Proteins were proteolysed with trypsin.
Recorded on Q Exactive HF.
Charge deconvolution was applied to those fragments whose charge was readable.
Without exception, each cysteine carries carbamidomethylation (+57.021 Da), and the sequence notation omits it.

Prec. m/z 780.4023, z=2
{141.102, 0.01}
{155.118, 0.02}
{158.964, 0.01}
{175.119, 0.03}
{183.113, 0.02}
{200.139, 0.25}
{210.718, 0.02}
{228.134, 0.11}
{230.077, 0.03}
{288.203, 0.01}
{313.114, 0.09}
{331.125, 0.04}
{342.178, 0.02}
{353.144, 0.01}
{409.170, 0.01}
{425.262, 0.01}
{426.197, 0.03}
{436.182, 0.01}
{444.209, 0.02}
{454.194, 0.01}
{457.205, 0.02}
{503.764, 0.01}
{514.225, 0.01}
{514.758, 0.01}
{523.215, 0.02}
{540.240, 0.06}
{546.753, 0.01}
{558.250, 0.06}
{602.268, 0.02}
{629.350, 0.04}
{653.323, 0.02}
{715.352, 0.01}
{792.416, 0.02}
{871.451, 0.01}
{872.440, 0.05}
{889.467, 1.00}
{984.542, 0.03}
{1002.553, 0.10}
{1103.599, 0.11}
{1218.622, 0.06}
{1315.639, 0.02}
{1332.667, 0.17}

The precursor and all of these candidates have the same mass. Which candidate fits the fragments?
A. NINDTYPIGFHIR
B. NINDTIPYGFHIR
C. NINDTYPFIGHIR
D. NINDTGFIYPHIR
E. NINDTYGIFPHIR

Option B. Totals of matched b and y ions: 12 for A, 14 for B, 11 for C, 11 for D and 11 for E.

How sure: confident
Annotation:
175.12: y1
200.14: a2
228.13: b2
230.08: int. ND
288.20: y2
313.11: int. NDT-H2O
331.13: int. NDT
342.18: b3
425.26: y3
444.21: int. INDT
457.21: b4
540.24: b5-H2O
558.25: b5
602.27: int. PYGFH
629.35: y5
653.32: b6-H2O
715.35: int. PYGFHI
792.42: y6
872.44: y7-NH3
889.47: y7
1002.55: y8
1103.60: y9
1218.62: y10
1315.64: y11-NH3
1332.67: y11